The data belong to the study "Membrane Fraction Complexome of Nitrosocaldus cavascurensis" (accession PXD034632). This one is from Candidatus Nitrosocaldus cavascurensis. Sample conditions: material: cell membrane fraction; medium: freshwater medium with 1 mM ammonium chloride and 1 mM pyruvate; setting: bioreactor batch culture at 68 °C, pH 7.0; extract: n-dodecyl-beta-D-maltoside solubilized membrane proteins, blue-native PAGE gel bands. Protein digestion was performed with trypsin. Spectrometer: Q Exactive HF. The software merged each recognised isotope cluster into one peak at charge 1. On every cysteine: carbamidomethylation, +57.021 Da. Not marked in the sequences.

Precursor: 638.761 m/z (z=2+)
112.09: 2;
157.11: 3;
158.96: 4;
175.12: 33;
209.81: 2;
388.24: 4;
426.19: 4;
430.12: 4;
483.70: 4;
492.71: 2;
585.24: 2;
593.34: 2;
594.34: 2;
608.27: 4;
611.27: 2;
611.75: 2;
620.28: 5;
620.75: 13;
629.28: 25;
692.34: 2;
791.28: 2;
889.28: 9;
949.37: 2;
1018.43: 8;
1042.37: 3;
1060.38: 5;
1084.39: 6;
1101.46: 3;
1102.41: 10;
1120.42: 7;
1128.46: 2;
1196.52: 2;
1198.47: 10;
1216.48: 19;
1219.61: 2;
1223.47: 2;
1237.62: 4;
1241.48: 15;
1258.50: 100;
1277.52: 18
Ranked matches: none found
Precursor neutral mass: 1275.507 Da